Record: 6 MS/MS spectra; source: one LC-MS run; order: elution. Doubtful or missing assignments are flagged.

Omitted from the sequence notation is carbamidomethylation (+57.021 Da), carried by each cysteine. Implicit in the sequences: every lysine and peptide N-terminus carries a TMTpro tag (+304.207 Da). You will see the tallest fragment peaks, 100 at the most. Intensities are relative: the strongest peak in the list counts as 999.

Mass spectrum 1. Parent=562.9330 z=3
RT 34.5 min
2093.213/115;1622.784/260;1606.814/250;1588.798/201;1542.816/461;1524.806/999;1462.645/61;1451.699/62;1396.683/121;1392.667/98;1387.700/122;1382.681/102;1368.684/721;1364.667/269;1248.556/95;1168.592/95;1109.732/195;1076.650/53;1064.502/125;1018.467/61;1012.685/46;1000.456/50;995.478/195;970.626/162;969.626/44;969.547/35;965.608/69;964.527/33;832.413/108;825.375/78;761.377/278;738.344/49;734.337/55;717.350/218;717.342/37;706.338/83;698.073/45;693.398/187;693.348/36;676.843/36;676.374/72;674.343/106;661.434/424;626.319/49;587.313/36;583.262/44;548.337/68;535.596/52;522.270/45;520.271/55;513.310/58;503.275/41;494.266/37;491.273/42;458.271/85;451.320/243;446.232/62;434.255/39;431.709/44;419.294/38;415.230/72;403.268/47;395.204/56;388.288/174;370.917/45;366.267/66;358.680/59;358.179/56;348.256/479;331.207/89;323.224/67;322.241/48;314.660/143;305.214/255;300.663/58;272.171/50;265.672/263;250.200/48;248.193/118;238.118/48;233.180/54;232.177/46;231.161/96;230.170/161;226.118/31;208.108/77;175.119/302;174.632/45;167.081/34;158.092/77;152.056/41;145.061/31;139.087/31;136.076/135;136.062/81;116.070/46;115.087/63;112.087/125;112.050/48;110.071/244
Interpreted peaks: 175.12 is y1+ +R, 522.27 is y4+ +TM[+15.9949]V, 738.34 is y6+ +SE, 825.38 is y7+ +S, 231.16 is b1++ +R, 314.66 is b2++ +S[+79.9663], 431.71 is b4++ +YA, 583.26 is b7++ +SSE, 158.09 is y1-NH3+, 458.27 is y4-CH4SO+, 587.31 is y5-CH4SO+, 674.34 is y6-CH4SO+, 761.38 is y7-CH4SO+, 832.41 is y8-CH4SO+, 995.48 is y9-CH4SO+, 265.67 is b2-H3PO4++, 693.40 is b3-H3PO4+, 1018.47 is b6-H2O+, 1168.59 is b8-H3PO4+, 1248.56 is b8-H2O+, 112.09 is imm(R-NH3), 136.08 is imm(Y), 305.21 is cleaved tag
First choice: RS[+79.9663]YASSETM[+15.9949]VR
Posterior probability: 90%

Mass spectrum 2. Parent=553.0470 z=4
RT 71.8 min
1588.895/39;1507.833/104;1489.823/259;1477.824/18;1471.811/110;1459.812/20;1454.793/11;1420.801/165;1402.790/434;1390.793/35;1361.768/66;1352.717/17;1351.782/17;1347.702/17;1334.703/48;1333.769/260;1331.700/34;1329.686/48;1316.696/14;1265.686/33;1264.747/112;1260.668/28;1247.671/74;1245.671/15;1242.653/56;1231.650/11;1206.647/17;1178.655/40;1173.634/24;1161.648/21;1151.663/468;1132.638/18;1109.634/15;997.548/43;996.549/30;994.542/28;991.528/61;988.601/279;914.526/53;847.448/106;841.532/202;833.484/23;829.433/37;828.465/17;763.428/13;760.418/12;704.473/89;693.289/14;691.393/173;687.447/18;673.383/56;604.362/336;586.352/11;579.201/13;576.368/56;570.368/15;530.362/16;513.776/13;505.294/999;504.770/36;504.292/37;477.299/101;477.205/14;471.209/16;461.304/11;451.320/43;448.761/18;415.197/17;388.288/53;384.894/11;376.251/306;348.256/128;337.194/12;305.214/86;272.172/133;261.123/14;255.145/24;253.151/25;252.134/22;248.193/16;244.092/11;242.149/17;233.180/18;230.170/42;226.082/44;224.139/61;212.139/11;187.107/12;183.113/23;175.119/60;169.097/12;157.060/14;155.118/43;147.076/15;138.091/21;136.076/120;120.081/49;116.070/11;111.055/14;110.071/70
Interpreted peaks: 175.12 is y1+ +R, 272.17 is y2+ +P, 704.47 is y3+ +K, 841.53 is y4+ +H, 988.60 is y5+ +F, 1151.66 is y6+ +Y, 1264.75 is y7+ +I, 376.25 is b1+ +A, 505.29 is b2+ +E, 604.36 is b3+ +V, 691.39 is b4+ +S, 255.15 is y2-NH3+, 687.45 is y3-NH3+, 1333.77 is y8-H3PO4+, 1420.80 is y9-H3PO4+, 1507.83 is y10-H3PO4+, 586.35 is b3-H2O+, 673.38 is b4-H2O+, 760.42 is b5-H2O+, 847.45 is b6-H3PO4+, 348.26 is a1+, 477.30 is a2+, 576.37 is a3+, 169.10 is internal VS-H2O, 187.11 is internal VS, 530.36 is internal KP, 570.37 is internal HK, 110.07 is imm(H), 120.08 is imm(F), 136.08 is imm(Y), 305.21 is cleaved tag
First choice: AEVSSS[+79.9663]IYFHKPR
Posterior probability: 45%
Not ruled out: AEVSS[+79.9663]SIYFHKPR [45%]; AEVS[+79.9663]SSIYFHKPR [10%]
The site of the modification is ambiguous.

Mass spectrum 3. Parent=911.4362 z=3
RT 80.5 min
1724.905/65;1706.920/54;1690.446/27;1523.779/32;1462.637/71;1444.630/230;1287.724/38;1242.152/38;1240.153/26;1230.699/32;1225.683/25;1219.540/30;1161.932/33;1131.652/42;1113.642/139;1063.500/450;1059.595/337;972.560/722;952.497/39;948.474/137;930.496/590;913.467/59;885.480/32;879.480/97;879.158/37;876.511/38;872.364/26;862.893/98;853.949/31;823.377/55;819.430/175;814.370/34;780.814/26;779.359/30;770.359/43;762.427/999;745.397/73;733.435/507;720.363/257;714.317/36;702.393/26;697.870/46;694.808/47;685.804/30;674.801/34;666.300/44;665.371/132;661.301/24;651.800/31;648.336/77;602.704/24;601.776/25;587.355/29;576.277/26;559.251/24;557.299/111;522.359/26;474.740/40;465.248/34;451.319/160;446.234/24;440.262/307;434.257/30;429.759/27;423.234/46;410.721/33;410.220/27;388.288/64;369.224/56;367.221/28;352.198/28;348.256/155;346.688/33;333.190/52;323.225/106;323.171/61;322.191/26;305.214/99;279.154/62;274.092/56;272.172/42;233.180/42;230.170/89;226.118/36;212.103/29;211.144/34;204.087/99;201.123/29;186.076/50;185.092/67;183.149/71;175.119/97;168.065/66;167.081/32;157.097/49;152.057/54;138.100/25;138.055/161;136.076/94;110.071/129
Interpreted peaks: 175.12 is y1+ +R, 440.26 is y4+ +PPA, 665.37 is y6+ +PQ, 333.19 is y6++, 762.43 is y7+ +P, 972.56 is y9+ +PL, 1059.60 is y10+ +S, 557.30 is b2+ +HD, 279.15 is b2++, 720.36 is b3+ +Y, 819.43 is b4+ +V, 410.22 is b4++, 948.47 is b5+ +E, 474.74 is b5++, 1063.50 is b6+ +D, 780.81 is b11++, 423.23 is y4-NH3+, 745.40 is y7-NH3+, 674.80 is b9-H3PO4++, 1462.64 is b11-H3PO4+, 157.10 is internal SP-CO, 167.08 is internal SP-H2O, 183.15 is internal PL-CO, 185.09 is internal SP, 201.12 is internal LS, 211.14 is internal PL, 226.12 is internal PQ, 323.17 is internal PPQ, 110.07 is imm(H), 136.08 is imm(Y), 305.21 is cleaved tag
First choice: HDYVEDSS[+79.9663]EGGLSPLPPQPPAR
Posterior probability: 75%
Not ruled out: HDYVEDS[+79.9663]SEGGLSPLPPQPPAR [25%]
The site of the modification is ambiguous.

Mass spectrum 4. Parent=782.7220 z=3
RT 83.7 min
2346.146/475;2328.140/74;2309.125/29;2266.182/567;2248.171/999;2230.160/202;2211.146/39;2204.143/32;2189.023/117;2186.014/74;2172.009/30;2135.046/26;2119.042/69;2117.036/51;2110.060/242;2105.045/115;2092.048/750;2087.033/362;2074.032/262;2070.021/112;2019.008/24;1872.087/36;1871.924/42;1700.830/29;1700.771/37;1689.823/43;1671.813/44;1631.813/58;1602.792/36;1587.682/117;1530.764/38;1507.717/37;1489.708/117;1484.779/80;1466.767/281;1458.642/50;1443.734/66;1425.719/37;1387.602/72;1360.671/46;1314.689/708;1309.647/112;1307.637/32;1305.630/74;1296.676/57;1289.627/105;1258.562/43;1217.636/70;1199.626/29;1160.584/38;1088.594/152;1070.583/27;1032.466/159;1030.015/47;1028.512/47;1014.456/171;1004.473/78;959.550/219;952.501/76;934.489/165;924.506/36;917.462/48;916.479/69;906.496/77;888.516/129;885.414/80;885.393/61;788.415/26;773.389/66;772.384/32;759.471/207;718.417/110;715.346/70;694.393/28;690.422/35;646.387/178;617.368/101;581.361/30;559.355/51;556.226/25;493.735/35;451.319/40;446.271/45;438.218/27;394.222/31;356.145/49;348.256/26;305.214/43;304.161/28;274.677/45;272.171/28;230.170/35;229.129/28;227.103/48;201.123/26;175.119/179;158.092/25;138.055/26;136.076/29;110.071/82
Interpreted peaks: 175.12 is y1+ +R, 446.27 is y4+ +SLA, 559.36 is y5+ +L, 646.39 is y6+ +S, 759.47 is y7+ +L, 888.52 is y8+ +E, 959.55 is y9+ +A, 1088.59 is y10+ +E, 1217.64 is y11+ +E, 1314.69 is y12+ +P, 1443.73 is y13+ +E, 1530.76 is y14+ +S, 1631.81 is y15+ +T, 274.68 is b2++ +SR, 715.35 is b3+ +S[+79.9663], 1032.47 is b6+ +TSE, 1258.56 is b8+ +PE, 1387.60 is b9+ +E, 1458.64 is b10+ +A, 1587.68 is b11+ +E, 1700.77 is b12+ +L, 158.09 is y1-NH3+, 229.13 is y2-NH3+, 1070.58 is y10-H2O+, 1199.63 is y11-H2O+, 1296.68 is y12-H2O+, 1425.72 is y13-H2O+, 1700.83 is y16-H3PO4+, 617.37 is b3-H3PO4+, 718.42 is b4-H3PO4+, 885.41 is b5-H2O+, 934.49 is b6-H3PO4+, 1014.46 is b6-H2O+, 1160.58 is b8-H3PO4+, 1289.63 is b9-H3PO4+, 1360.67 is b10-H3PO4+, 1489.71 is b11-H3PO4+, 1602.79 is b12-H3PO4+, 1689.82 is b13-H3PO4+, 885.39 is b13-H2O++, 1004.47 is a6+, 2346.15 is p+, 201.12 is internal LS, 227.10 is internal EP, 356.15 is internal EPE, 556.23 is internal PEEAE, 305.21 is cleaved tag
First choice: SRS[+79.9663]TSEPEEAELSLSLAR
Posterior probability: 95%

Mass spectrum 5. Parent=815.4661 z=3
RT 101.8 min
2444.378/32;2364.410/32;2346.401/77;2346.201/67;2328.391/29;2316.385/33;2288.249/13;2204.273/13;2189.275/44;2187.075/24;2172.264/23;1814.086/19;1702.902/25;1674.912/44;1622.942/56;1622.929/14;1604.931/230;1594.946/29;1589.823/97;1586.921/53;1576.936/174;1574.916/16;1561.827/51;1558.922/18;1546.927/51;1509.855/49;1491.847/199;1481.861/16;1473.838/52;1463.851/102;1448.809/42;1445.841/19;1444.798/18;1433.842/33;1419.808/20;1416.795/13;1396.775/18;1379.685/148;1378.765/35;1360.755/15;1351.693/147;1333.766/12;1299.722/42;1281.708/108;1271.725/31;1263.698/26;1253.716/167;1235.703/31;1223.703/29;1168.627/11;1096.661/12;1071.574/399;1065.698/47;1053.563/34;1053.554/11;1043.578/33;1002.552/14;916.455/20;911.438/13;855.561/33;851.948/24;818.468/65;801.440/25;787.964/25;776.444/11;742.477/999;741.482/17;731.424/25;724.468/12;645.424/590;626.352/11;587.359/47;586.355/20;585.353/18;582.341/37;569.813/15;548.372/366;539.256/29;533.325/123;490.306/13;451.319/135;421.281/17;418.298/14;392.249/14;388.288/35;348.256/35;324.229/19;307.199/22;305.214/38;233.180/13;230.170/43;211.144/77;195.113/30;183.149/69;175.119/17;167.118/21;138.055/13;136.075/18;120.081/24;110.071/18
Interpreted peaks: 451.32 is y1+ +K, 548.37 is y2+ +P, 645.42 is y3+ +P, 742.48 is y4+ +P, 855.56 is y5+ +L, 1065.70 is y7+ +PL, 418.30 is b1+ +L, 533.33 is b2+ +D, 818.47 is b4+ +ER, 1002.55 is b6+ +PS, 1379.69 is b9+ +S[+79.9663]PI, 1589.82 is b11+ +PL, 1702.90 is b12+ +L, 724.47 is y4-H2O+, 1814.09 is y14-H3PO4+, 801.44 is b4-NH3+, 1071.57 is b7-H3PO4+, 1168.63 is b8-H3PO4+, 1281.71 is b9-H3PO4+, 1378.77 is b10-H3PO4+, 1491.85 is b11-H3PO4+, 1604.93 is b12-H3PO4+, 1351.69 is a9+, 1561.83 is a11+, 1674.91 is a12+, 2444.38 is p+, 167.12 is internal PP-CO, 183.15 is internal PI-CO, 195.11 is internal PP, 211.14 is internal PI, 324.23 is internal IPL, 421.28 is internal PIPL, 305.21 is cleaved tag
First choice: LDERPSS[+79.9663]PIPLLPPPK
Posterior probability: 98%

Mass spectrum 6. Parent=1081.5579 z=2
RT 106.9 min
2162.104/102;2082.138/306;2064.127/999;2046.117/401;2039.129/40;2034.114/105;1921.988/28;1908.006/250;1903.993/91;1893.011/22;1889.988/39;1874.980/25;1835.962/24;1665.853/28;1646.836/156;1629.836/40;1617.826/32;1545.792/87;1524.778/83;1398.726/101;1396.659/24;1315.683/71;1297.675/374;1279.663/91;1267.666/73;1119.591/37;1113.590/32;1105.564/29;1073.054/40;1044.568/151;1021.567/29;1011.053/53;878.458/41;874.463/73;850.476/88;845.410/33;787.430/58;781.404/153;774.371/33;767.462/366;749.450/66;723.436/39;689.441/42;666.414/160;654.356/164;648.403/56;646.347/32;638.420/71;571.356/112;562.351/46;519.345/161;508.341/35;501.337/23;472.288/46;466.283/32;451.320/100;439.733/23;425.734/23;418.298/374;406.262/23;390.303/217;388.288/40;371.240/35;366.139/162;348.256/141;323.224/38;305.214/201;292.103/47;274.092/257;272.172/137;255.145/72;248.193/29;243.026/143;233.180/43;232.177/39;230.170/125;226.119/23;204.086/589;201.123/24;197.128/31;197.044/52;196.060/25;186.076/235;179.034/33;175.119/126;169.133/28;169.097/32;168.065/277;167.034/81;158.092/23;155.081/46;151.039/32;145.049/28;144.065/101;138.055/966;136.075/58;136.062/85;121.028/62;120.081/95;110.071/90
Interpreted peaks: 175.12 is y1+ +R, 272.17 is y2+ +P, 371.24 is y3+ +V, 472.29 is y4+ +T, 571.36 is y5+ +V, 787.43 is y7+ +SE, 874.46 is y8+ +S, 1044.57 is y10+ +GI, 418.30 is b1+ +I, 519.35 is b2+ +T, 666.41 is b3+ +F, 767.46 is b4+ +T, 158.09 is y1-NH3+, 255.15 is y2-NH3+, 1113.59 is y11-H3PO4+, 1297.68 is y13-H3PO4+, 1398.73 is y14-H3PO4+, 1545.79 is y15-H3PO4+, 1646.84 is y16-H3PO4+, 501.34 is b2-H2O+, 648.40 is b3-H2O+, 749.45 is b4-H2O+, 390.30 is a1+, 638.42 is a3+, 2162.10 is p+, 120.08 is imm(F), 305.21 is cleaved tag
First choice: ITFTPSS[+79.9663]GISSEVTVPR
Posterior probability: 75%
Not ruled out: ITFTPS[+79.9663]SGISSEVTVPR [20%]
The site of the modification is ambiguous.

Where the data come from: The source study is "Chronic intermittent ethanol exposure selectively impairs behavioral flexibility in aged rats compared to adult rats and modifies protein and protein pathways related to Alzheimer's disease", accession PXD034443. This sample is of Rattus norvegicus origin. Conditions of this sample: material: hippocampus; time: aged (70 weeks old at start); extract: phosphopeptide enrichment; tmt mix: ethanol gavage and water gavage rats; fraction: 5. Enzyme: trypsin. These spectra were measured on Q Exactive HF.